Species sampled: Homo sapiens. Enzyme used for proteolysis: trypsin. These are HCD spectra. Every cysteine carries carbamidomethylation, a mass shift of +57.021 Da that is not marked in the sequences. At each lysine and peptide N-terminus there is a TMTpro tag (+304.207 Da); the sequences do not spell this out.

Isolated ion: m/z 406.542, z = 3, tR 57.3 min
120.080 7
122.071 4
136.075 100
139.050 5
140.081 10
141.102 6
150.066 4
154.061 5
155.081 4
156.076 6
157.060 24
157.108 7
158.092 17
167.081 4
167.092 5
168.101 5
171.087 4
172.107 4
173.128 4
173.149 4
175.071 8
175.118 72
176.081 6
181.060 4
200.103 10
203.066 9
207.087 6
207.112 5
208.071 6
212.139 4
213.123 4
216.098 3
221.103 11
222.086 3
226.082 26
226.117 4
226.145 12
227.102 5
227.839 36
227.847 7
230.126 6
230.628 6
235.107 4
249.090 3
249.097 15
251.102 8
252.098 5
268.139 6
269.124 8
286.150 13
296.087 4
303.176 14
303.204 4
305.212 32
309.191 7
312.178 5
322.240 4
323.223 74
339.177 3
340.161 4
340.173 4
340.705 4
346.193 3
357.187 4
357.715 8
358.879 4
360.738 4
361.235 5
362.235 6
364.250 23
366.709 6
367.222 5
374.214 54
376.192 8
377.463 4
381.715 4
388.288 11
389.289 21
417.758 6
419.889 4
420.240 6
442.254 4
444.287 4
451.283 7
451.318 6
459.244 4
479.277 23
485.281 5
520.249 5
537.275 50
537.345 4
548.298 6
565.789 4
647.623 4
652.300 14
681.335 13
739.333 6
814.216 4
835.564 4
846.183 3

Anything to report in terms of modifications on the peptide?
Negative.

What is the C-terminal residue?
Arginine (R).

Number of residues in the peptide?
8 residues in total.

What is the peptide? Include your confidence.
{"SSSDYAQR": "very strong"}

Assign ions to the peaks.
175.118 = y(1) | 303.176 = y(2) | 374.214 = y(3) | 537.275 = y(4) | 652.300 = y(5) | 739.333 = y(6) | 479.277 = b(2) | 681.335 = b(4) | 157.108 = y(1)-H2O | 158.092 = y(1)-NH3 | 286.150 = y(2)-NH3 | 357.187 = y(3)-NH3 | 520.249 = y(4)-NH3 | 548.298 = b(3)-H2O | 364.250 = a(1) | 451.283 = a(2) | 136.075 = imm. Y | 305.212 = intact tag

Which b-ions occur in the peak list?
b2 and b4.

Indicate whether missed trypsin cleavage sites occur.
None were missed.